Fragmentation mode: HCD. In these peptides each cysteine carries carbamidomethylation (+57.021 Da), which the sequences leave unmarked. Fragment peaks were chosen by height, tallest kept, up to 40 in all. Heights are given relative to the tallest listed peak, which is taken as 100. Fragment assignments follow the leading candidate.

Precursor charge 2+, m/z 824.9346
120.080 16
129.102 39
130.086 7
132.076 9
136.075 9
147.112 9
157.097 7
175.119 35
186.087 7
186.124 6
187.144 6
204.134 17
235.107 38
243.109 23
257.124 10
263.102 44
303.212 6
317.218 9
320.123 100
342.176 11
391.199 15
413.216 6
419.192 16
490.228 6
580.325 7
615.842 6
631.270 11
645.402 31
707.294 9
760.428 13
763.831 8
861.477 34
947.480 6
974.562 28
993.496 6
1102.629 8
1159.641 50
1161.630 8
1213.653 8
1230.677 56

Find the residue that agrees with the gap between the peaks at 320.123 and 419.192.
The gap comes to 99.069. The residue that fits is valine (V), residue mass 99.068.

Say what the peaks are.
y1+ 175.119; y2+ 303.212; y5+ 645.402; y6+ 760.428; y7+ 861.477; y8+ 974.562; y9+ 1102.629; y10+ 1159.641; y10++ 580.325; y11+ 1230.677; y11++ 615.842; b2+ 263.102; b3+ 320.123; b4+ 419.192; b5+ 490.228; y11-NH3+ 1213.653; a2+ 235.107; a4+ 391.199; int. GV-CO 129.102; int. GV 157.097; int. GQ 186.087; int. AGQ 257.124; immonium F 120.080

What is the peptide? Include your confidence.
  DFGVAGQLTDTQIKR, probability 99%

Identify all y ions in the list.
y1, y2, y5, y6, y7, y8, y9, y10 and y11.

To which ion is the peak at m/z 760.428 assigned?
The identity of the m/z 760.428 peak is y6+: the last 6 residues (DTQIKR), charge 1+.

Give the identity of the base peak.
The signal at m/z 320.123 is annotated b3+: the first 3 residues (DFG), charge 1+.

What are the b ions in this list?
b2, b3, b4 and b5.